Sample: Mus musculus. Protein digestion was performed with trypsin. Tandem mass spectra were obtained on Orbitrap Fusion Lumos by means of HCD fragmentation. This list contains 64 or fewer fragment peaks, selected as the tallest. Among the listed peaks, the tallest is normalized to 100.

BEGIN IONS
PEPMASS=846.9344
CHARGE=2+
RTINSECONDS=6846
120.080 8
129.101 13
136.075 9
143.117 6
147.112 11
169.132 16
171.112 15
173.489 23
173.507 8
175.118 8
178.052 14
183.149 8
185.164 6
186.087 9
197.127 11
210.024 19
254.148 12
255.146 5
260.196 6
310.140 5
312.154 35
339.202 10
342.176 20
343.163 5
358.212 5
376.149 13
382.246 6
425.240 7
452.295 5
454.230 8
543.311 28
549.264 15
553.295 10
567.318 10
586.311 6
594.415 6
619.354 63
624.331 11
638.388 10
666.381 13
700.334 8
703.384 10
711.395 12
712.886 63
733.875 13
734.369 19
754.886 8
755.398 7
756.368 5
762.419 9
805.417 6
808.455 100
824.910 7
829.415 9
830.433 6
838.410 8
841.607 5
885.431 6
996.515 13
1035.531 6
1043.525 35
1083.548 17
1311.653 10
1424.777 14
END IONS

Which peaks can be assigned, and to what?
y1-H2O 129.101; y1 147.112; b2 186.087; a3 255.146; y2 260.196; int. PVD 312.154; int. PVDL 425.240; y5 543.311; int. PPAPAD 549.264; y7 711.395; y8 808.455; p-NH3++ 838.410; y10 996.515; y11 1083.548; y13 1311.653

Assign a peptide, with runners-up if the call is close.
GQPVDLSGMPPAPADLK, secure

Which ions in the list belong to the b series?
b2.

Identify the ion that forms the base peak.
At m/z 808.455: y8, corresponding to the last 8 residues (PPAPADLK), charge 1+.